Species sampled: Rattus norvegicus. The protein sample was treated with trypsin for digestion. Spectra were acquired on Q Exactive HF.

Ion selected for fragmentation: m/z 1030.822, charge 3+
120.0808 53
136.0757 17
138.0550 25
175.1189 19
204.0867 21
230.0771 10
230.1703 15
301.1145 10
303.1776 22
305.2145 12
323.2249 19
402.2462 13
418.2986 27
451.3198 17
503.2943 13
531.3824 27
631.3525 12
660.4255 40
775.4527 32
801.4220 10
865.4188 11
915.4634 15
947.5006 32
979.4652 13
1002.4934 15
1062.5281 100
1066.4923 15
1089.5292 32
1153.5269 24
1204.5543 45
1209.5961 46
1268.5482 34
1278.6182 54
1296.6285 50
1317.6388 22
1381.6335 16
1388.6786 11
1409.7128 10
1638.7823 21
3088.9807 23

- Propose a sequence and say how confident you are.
  (+304.21)-LLEDGDDFSLNDALDSSNSM(+15.99)QTVQR
Reliability: very strong
Also possible: none

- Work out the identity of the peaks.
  [(120.0808, "imm F"), (175.1189, "y1"), (230.0771, "internal-ND"), (301.1145, "internal-NDA"), (303.1776, "y2"), (305.2145, "cleaved tag"), (402.2462, "y3"), (418.2986, "b1"), (503.2943, "y4"), (531.3824, "b2"), (631.3525, "y5"), (660.4255, "b3"), (775.4527, "b4"), (801.4220, "y7-CH4SO"), (865.4188, "y7"), (915.4634, "y8-CH4SO"), (947.5006, "b6"), (979.4652, "y8"), (1002.4934, "y9-CH4SO"), (1062.5281, "b7"), (1066.4923, "y9"), (1089.5292, "y10-CH4SO"), (1153.5269, "y10"), (1204.5543, "y11-CH4SO"), (1209.5961, "b8"), (1268.5482, "y11"), (1278.6182, "b9-H2O"), (1296.6285, "b9"), (1317.6388, "y12-CH4SO"), (1381.6335, "y12"), (1388.6786, "y13-CH4SO"), (1409.7128, "b10"), (1638.7823, "b12")]

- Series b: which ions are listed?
  b1, b2, b3, b4, b6, b7, b8, b9, b10 and b12.